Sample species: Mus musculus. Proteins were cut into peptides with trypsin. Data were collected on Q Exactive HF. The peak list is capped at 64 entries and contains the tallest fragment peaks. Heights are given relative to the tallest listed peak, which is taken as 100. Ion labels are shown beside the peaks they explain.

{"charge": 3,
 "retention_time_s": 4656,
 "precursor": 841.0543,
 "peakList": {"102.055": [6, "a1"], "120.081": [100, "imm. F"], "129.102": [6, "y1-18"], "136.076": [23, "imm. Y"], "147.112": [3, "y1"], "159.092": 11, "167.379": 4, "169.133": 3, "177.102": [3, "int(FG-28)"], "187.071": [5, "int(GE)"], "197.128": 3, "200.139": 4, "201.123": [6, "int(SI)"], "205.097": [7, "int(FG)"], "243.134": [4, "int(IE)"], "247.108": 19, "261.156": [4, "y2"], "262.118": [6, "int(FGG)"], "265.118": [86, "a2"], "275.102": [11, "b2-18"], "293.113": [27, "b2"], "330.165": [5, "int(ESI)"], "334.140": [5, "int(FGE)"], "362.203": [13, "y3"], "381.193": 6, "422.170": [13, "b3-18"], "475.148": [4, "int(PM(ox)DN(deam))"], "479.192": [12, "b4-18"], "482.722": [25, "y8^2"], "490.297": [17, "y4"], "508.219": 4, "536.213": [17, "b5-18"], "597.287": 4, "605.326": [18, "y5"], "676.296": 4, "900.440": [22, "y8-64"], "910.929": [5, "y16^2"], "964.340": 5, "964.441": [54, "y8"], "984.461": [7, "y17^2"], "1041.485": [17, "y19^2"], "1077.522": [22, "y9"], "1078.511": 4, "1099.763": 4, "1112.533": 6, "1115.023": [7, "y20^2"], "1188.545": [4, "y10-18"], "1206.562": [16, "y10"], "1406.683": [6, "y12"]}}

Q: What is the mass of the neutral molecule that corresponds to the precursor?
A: Using (m/z − 1.00728) × 3, the mass is 2520.141 Da.

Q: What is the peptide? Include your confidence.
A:
1. EYFGGFGEVESIELPM(ox)DN(deam)KTNK (0.99)